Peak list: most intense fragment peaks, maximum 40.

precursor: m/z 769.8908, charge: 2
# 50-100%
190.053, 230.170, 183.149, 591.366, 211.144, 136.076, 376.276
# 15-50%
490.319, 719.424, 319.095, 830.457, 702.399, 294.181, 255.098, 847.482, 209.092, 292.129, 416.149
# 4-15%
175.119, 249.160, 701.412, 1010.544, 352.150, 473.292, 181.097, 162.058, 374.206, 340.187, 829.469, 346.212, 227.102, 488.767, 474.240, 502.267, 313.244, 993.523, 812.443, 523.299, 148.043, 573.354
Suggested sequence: [Acetyl]-M[Oxidation]EPLYQQTNK[TMT6plex] (confident)
Modified residues: acetylation on the N-terminus, oxidation on M1 and a TMT 6/10/11-plex tag on K10; Chemical formula: C64[13C]4H108N15[15N]O22S; Precursor mass error: +1.4 ppm; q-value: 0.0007; From protein: Golgi SNAP receptor complex member 2 (Gosr2, O35166); Taxon: Mus musculus; Measured neutral mass: 1537.767 Da
Explained peaks:
b1: 190.053
whole tag: 230.170
int. PL-CO: 183.149
y3: 591.366
int. PL: 211.144
imm Y: 136.076
y1: 376.276
y2: 490.319
y4: 719.424
b2: 319.095
y5-NH3: 830.457
y4-NH3: 702.399
b2-CH4SO: 255.098
y5: 847.482
int. EP-H2O: 209.092
int. YQ: 292.129
b3: 416.149
y4-H2O: 701.412
y6: 1010.544
b3-CH4SO: 352.150
y2-NH3: 473.292
a1: 162.058
int. PLY: 374.206
int. EPL: 340.187
y5-H2O: 829.469
int. EP: 227.102
int. PLYQ: 502.267
y6-NH3: 993.523
y3-H2O: 573.354

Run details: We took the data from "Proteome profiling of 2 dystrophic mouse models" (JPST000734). Source organism: Mus musculus. The digesting enzyme was trypsin. The mass spectrometer used was Q Exactive, with HCD as the fragmentation method.